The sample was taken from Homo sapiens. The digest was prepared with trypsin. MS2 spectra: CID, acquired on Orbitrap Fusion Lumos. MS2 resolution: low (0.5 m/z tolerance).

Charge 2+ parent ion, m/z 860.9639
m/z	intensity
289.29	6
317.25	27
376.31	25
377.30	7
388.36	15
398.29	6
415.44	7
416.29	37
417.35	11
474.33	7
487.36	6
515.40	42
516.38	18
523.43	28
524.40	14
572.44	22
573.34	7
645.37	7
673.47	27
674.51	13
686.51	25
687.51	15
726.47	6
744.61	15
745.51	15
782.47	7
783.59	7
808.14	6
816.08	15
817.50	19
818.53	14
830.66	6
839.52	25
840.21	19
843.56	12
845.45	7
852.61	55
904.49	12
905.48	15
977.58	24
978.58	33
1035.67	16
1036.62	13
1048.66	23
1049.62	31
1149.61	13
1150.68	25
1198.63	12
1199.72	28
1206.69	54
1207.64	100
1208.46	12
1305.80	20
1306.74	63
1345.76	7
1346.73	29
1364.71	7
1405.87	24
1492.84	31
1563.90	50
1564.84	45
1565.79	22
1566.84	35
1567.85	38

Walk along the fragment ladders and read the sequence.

A neutral mass of 1719.913 Da follows from the precursor at m/z 860.9639 with charge 2+.

From the C-terminus, the y series, with water plus one proton (19.018) as its origin:
y1 376.31: +357.29 = K(+229.16)
y2 523.43: +147.12 = F
y3 686.51: +163.08 = Y
y4 817.50: +130.99 = M
y5 977.58: +160.08 = C(+57.02)
y6 1048.66: +71.08 = A
y7 1149.61: +100.95 = T
y8 1206.69: +57.08 = G
y9 1305.80: +99.11 = V
Step from the last y ion to MH+: 415.12 = possibly W, or A + D, or E + G, or S + V, after taking off the terminal +229.16

b ladder as read from the N-terminus, with a proton (1.007) as the base:
b1 317.25: +316.24 = S with the terminal +229.16
b2 416.29: +99.04 = V
b3 515.40: +99.11 = V
b4 572.44: +57.04 = G
b5 673.47: +101.03 = T
b6 744.61: +71.14 = A
b7 904.49: +159.88 = C(+57.02)
b8 1035.67: +131.18 = M
b9 1198.63: +162.96 = Y
b10 1345.76: +147.13 = F
Spacing between the final b ion and MH+ minus water: 357.15 = K(+229.16)

[TMT6plex]-SVVGTAC[Carbamidomethyl]MYFK[TMT6plex], calculated mass 1719.909 Da, is the peptide that was matched.

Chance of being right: 99%
Annotation:
y(1)	376.31
y(2)	523.43
y(3)	686.51
y(4)	817.50
y(5)	977.58
y(6)	1048.66
y(7)	1149.61
y(8)	1206.69
y(9)	1305.80
b(1)	317.25
b(2)	416.29
b(3)	515.40
b(4)	572.44
b(5)	673.47
b(6)	744.61
b(7)	904.49
b(8)	1035.67
b(9)	1198.63
b(10)	1345.76
b(2)-H2O	398.29
b(6)-H2O	726.47
a(1)	289.29
a(2)	388.36
a(3)	487.36
y(1) iso1	377.30
b(2) iso1	417.35
b(3) iso1	516.38
b(4) iso1	573.34
b(5) iso1	674.51
b(8) iso1	1036.62